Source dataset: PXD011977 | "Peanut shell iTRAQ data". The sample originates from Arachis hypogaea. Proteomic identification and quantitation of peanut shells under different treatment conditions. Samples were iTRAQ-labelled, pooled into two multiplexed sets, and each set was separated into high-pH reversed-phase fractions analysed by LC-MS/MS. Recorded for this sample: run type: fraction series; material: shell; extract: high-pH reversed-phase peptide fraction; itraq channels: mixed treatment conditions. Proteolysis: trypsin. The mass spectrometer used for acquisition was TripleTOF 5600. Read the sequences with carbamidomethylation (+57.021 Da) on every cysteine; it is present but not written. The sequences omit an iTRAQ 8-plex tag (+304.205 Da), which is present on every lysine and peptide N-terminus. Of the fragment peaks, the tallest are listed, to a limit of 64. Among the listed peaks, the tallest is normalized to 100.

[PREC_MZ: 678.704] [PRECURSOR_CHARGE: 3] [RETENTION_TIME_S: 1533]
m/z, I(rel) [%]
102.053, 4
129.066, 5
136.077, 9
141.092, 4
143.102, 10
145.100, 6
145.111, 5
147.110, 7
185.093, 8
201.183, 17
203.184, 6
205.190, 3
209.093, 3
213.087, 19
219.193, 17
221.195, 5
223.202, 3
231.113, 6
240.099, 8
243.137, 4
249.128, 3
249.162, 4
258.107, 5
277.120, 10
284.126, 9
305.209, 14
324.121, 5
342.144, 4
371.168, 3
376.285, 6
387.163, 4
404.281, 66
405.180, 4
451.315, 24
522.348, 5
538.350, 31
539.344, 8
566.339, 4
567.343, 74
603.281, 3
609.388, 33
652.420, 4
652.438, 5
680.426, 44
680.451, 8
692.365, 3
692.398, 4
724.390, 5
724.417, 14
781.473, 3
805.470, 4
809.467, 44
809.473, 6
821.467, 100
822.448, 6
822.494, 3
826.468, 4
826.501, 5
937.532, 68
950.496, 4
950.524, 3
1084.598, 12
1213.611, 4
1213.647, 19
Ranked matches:
  VYIEQFEPDASK	confident, 99%
Modifications: only the fixed ones
Calculated mass: 2033.0931 Da
Share of listed intensity explained: 69%
Residues the ladder does not order: none
Peak labels:
y5: 821.467
b2: 567.343
b5: 937.532
b1: 404.281
b3: 680.426
y3: 609.388
y2: 538.350
y1: 451.315
b7: 1213.647
internal-PD: 213.087
y4: 724.417
b6: 1084.598
internal-FE: 277.120
imm. Y: 136.077
internal-PDA: 284.126
internal-EQ-H2O: 240.099
internal-PD-CO: 185.093
a2: 539.344
a1: 376.285
b4: 809.473
internal-EQ: 258.107
a3: 652.438
internal-EQF: 405.180
a4: 781.473